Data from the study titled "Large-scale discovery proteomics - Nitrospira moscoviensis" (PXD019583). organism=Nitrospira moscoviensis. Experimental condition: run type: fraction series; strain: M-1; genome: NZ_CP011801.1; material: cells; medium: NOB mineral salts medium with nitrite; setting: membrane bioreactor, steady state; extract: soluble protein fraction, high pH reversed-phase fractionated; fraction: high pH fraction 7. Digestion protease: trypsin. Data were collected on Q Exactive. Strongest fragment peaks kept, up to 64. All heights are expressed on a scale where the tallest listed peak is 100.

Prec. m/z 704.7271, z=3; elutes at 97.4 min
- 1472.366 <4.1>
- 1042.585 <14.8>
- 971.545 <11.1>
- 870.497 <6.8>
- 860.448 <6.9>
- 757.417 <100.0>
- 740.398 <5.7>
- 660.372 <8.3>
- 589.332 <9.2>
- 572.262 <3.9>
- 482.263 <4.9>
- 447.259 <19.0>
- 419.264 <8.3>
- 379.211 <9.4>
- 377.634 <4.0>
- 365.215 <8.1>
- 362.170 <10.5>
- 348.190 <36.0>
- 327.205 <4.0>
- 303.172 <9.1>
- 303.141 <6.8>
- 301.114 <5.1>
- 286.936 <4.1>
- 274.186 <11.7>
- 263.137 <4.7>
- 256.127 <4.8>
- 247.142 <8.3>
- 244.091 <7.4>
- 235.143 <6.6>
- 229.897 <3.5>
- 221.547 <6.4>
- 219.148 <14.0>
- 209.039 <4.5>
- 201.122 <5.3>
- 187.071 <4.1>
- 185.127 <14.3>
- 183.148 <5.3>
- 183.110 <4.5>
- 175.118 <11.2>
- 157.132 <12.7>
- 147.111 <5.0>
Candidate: ALYVIGENPLATLPASVEVR, 99%
Modifications: none | Formula: C96H158N24O29 | Monoisotopic mass: 2111.1627 Da | Precursor error: -1.5 ppm | Taxon: Nitrospira moscoviensis | Measured neutral mass: 2111.159 Da | Residues the ladder does not order: A1-L2, I5-N8, P9-L10, S16-E18
Explained peaks: 157.132 [a2], 175.118 [y1], 185.127 [b2], 187.071 [GE internal], 235.143 [YV-CO internal], 244.091 [EN internal], 256.127 [PAS internal], 263.137 [YV internal], 274.186 [y2], 301.114 [GEN internal], 348.190 [b3], 379.211 [y7++], 419.264 [a4], 447.259 [b4], 589.332 [y5], 660.372 [y6], 740.398 [y7-NH3], 757.417 [y7], 860.448 [b8], 870.497 [y8], 971.545 [y9], 1042.585 [y10]